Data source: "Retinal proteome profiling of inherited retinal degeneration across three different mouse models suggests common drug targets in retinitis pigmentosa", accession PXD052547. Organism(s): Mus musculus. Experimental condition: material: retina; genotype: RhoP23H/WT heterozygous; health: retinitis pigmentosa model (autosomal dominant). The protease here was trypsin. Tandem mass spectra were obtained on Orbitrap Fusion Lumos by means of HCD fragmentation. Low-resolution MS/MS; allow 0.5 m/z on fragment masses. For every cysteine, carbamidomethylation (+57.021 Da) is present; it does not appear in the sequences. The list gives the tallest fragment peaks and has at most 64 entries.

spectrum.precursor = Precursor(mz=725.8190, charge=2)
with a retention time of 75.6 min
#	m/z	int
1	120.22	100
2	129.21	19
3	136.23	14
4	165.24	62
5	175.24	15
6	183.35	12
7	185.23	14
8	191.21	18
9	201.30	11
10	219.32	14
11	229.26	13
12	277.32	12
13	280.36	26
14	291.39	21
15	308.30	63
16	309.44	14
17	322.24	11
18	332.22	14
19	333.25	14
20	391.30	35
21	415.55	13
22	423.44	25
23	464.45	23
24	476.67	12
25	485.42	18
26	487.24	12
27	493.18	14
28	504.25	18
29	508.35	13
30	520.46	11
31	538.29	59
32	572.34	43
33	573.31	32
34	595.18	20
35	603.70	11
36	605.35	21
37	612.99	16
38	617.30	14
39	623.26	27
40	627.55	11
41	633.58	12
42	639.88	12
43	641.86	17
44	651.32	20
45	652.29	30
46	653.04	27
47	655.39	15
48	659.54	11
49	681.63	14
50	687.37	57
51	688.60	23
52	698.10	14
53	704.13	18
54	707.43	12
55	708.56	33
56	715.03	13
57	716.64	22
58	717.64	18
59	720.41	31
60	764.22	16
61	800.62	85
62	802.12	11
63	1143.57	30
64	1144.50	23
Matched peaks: immonium Y at 136.23, y1 at 175.24, b2 at 308.30, y2 at 322.24, y3 at 485.42, b4 at 538.29, y4 at 572.34, b5 at 651.32, y5 at 687.37, y6 at 800.62, y9 at 1143.57, y9 isotope at 1144.50
Plausible peptides:
#1 FCDDILDSYFR (firm)
Monoisotopic mass: 1449.6235 Da | Precursor mass error: -0.0 ppm | Cleavages seen: 8 of 10 | Source protein: Metaxin (Mtx3, D3YTP3) | Location: 232-242 | Organism: Mus musculus